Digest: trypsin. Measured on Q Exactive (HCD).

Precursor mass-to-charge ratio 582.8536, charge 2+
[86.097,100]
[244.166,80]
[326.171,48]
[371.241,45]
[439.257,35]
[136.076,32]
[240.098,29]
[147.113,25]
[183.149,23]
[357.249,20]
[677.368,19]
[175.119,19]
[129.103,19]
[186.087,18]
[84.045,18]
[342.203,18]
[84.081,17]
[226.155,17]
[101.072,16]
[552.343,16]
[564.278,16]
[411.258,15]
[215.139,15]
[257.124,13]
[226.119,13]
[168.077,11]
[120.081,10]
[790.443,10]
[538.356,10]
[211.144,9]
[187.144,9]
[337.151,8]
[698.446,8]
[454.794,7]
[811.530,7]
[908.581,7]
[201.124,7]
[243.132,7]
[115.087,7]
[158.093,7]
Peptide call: QGAPLDIILPK
How sure: 0.99
Modifications: none; Monoisotopic mass: 1163.6914 Da; Precursor error: +1.1 ppm; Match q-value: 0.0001; Precursor neutral mass: 1163.693 Da; Residues whose order the peaks leave open: Q1-G2, D6-I8
Identified fragments:
ion	m/z
imm Q-NH3	84.045
imm K-NH3	84.081
imm L/I	86.097
a_1	101.072
y_1-H2O	129.103
y_1	147.113
a_2	158.093
b_2-H2O	168.077
int(PL-CO)	183.149
b_2	186.087
int(PL)	211.144
int(GAP)	226.119
y_2-H2O	226.155
b_3-NH3	240.098
y_2	244.166
b_3	257.124
int(PLD)	326.171
b_4-NH3	337.151
int(LDI)	342.203
y_3	357.249
int(PLDI)	439.257
y_8++	454.794
int(PLDII)	552.343
b_6-H2O	564.278
b_7-H2O	677.368
y_6	698.446
b_8-H2O	790.443
y_7	811.530
y_8	908.581